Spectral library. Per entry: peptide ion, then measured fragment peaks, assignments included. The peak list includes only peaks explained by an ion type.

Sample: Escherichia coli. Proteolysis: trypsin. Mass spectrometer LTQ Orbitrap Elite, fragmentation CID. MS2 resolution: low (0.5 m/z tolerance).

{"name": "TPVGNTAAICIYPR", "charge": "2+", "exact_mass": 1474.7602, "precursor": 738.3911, "mz": [651.15,835.25,906.26,1178.34,764.21,435.09,729.24,907.43,1179.32,1007.36,652.15,687.71,836.31,623.13,297.96,1008.30,271.99,694.24,1277.55,765.22,825.25,1121.29,570.07,1122.26,1278.44,548.10,808.24,1160.41], "abundance": [100.0,75.1,73.4,64.7,52.1,47.0,38.6,37.8,35.2,32.1,26.7,24.6,24.4,19.7,19.4,18.9,18.3,16.3,16.3,15.8,15.5,15.3,13.7,12.1,11.2,10.3,10.3,9.1], "ion": ["y5","y7","y8","y11","y6","y3","p-H2O 2+","y8 isotope","y11 isotope","y9","y5 isotope","y13 2+","y7 isotope","b7-H2O","b3","y9 isotope","y2","b8-H2O","y12","y6 isotope","b9","y10","b6","y10 isotope","y12 isotope","y4","b9-NH3","y11-H2O"]}
Conf.: 99%